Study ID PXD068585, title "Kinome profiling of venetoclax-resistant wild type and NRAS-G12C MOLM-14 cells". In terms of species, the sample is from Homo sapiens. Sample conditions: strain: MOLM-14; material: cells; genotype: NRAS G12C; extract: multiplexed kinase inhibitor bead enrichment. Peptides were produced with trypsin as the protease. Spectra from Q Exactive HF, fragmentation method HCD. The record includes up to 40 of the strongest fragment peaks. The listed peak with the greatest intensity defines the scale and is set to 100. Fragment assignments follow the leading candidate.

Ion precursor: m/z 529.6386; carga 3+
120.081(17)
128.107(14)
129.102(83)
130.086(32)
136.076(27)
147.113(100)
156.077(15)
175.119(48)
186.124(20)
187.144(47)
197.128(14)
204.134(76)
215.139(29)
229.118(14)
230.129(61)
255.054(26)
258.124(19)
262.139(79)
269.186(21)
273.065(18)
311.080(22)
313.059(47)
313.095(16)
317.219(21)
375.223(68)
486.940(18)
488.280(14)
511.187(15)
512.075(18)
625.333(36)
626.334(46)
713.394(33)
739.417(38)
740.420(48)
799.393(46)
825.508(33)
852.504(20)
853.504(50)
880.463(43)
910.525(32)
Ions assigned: 175.119 -> y1 +R, 488.280 -> y4 +AIE, 625.333 -> y5 +H, 880.463 -> y8 +PSA, 486.940 -> y14³⁺
Sequence: KPPGTLLPSAHAIER (90%)
Mods: none | Molecular formula: C71H119N21O20 | Precursor mass error: -0.0 ppm | Explained intensity: 11% | Backbone bonds with an ion: 5 of 14 | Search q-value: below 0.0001 | Protein's organism: Homo sapiens | Neutral mass: 1585.894 Da | Order taken from the database: P2-L7, P8-A10, A12-E14